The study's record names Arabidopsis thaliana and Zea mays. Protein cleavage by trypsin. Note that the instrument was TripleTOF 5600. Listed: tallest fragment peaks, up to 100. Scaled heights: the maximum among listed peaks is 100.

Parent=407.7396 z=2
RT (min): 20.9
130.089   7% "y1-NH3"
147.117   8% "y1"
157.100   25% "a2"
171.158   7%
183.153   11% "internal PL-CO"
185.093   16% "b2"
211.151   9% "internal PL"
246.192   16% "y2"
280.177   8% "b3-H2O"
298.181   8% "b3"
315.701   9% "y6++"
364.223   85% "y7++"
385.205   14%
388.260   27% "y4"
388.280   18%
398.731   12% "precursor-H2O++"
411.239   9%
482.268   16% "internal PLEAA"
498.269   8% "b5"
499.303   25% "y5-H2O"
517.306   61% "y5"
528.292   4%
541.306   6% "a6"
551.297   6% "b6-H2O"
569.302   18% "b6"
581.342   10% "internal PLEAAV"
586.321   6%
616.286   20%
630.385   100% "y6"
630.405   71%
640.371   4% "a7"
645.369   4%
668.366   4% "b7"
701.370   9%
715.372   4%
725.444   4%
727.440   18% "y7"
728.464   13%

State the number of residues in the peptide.
8 amino acid residues.

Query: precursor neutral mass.
Applying (m/z − 1.00728) × 2 yields 813.465 Da.

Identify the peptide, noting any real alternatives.
SPLEAAVK
Probability: 99%

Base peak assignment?
That peak, m/z 630.385, is y6: the last 6 residues (LEAAVK), charge 1+.

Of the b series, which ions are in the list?
b2, b3, b5, b6 and b7.

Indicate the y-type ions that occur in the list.
y1, y2, y4, y5, y6 and y7.